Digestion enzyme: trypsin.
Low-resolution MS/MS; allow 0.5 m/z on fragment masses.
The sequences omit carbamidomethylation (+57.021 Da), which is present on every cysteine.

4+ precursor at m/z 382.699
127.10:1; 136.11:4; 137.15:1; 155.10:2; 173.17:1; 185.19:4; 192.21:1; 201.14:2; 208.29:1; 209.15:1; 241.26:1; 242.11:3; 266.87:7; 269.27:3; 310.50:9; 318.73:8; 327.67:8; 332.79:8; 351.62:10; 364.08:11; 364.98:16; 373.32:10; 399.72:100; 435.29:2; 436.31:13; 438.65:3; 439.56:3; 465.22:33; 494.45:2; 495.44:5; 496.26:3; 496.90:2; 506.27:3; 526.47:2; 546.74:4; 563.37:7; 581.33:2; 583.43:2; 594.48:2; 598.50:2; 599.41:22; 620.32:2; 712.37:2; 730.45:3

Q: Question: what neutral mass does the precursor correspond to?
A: The expression (m/z − 1.00728) × 4 evaluates to 1526.767 Da.

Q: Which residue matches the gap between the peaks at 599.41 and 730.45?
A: Delta = 131.04; match: methionine (M) (residue mass 131.04).

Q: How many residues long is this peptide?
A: Peptide length = 12 residues.

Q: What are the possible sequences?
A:
- K(+8)ALDYMYEIAHR(+10) (confidence 99%)

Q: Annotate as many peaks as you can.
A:
ion	m/z
y6^2+	399.72
y7^2+	465.22
b5	599.41
y8^3+	364.98
b4	436.31
y7^3+	310.50
y8^2+	546.74
y1	185.19
Y immonium	136.11
y4	506.27
b6	730.45

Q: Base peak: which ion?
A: m/z 399.72 is y6^2+: the last 6 residues (YEIAHR), charge 2+.